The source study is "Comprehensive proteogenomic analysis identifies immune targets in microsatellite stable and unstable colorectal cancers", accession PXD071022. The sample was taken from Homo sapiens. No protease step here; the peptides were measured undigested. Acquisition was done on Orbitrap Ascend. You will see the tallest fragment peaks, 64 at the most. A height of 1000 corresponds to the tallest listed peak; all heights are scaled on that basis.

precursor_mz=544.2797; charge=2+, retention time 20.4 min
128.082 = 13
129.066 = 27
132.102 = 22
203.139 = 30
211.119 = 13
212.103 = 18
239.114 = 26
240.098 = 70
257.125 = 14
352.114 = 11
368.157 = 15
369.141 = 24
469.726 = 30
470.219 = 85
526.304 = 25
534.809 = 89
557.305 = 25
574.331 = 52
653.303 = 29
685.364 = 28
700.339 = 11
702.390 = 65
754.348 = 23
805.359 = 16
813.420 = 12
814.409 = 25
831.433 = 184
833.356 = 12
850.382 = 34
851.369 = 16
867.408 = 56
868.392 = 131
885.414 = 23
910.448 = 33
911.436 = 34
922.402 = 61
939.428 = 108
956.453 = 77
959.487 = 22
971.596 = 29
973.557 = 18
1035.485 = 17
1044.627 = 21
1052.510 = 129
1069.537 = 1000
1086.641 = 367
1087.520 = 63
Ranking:
1) QQEQRTNAL - near certain
Calculated monoisotopic mass: 1086.5418 Da
Intensity explained: 36%
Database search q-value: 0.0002
Source protein: Protein Daple (CCDC88C, Q9P219)
Protein positions: 1238-1246
Taxon: Homo sapiens
Observed mass: 1086.545 Da
Residues whose order the peaks leave open: R5-N7
Matched peaks:
128.082 = 13 <unknown>
129.066 = 27 <unknown>
132.102 = 22 <y1>
203.139 = 30 <y2>
211.119 = 13 <unknown>
212.103 = 18 <unknown>
239.114 = 26 <b2-H2O>
240.098 = 70 <b2-NH3>
257.125 = 14 <b2>
352.114 = 11 <unknown>
368.157 = 15 <b3-H2O>
369.141 = 24 <b3-NH3>
469.726 = 30 <b8-H2O^2>
470.219 = 85 <b8-NH3^2>
526.304 = 25 <unknown>
534.809 = 89 <unknown>
557.305 = 25 <y5-NH3>
574.331 = 52 <y5>
653.303 = 29 <b5-NH3>
685.364 = 28 <y6-NH3>
700.339 = 11 <unknown>
702.390 = 65 <y6>
754.348 = 23 <b6-NH3>
805.359 = 16 <unknown>
813.420 = 12 <y7-H2O>
814.409 = 25 <y7-NH3>
831.433 = 184 <y7>
833.356 = 12 <unknown>
850.382 = 34 <unknown>
851.369 = 16 <unknown>
867.408 = 56 <b7-H2O>
868.392 = 131 <b7-NH3>
885.414 = 23 <b7>
910.448 = 33 <unknown>
911.436 = 34 <unknown>
922.402 = 61 <unknown>
939.428 = 108 <b8-NH3>
956.453 = 77 <b8>
959.487 = 22 <y8>
971.596 = 29 <unknown>
973.557 = 18 <unknown>
1035.485 = 17 <unknown>
1044.627 = 21 <unknown>
1052.510 = 129 <unknown>
1069.537 = 1000 <unknown>
1086.641 = 367 <unknown>
1087.520 = 63 <unknown>